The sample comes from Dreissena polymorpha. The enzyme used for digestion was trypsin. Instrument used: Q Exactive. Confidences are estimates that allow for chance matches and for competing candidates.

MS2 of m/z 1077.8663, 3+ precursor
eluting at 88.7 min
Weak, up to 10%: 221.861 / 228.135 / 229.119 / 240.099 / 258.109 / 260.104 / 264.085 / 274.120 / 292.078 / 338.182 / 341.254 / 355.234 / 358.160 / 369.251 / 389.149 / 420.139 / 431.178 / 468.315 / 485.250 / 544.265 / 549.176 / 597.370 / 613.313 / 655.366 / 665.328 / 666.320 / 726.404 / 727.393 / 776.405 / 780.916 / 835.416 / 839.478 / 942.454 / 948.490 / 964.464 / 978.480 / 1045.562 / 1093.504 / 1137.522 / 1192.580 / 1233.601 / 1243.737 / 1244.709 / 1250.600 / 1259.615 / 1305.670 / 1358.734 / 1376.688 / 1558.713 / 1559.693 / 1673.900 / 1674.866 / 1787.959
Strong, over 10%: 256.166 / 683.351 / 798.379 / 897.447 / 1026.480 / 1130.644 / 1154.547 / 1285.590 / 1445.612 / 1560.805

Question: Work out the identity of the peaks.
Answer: VE internal (229.12), QE-H2O internal (240.10), b3 (256.17), QE internal (258.11), MQ internal (260.10), C[+57.0215]M-CO internal (264.09), IC[+57.0215] internal (274.12), C[+57.0215]M internal (292.08), y2 (338.18), a4 (341.25), AAIV internal (355.23), VEE internal (358.16), b4 (369.25), MQE internal (389.15), C[+57.0215]MQ internal (420.14), LDSD internal (431.18), b5 (468.32), y3 (485.25), C[+57.0215]MQE internal (549.18), b6 (597.37), y5-NH3 (666.32), y5 (683.35), b7 (726.40), b14 2+ (780.92), y6 (798.38), b8 (839.48), y7 (897.45), y8 (1026.48), b10 (1130.64), y9-NH3 (1137.52), y9 (1154.55), b11 (1243.74), y10 (1285.59), b12 (1358.73), y11 (1445.61), y12 (1558.71), b14 (1560.81), b15 (1673.90)

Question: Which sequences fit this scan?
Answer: LAAIVEELKYLDSDIIC[+57.0215]MQEVDPTFYR
Conf.: 0.99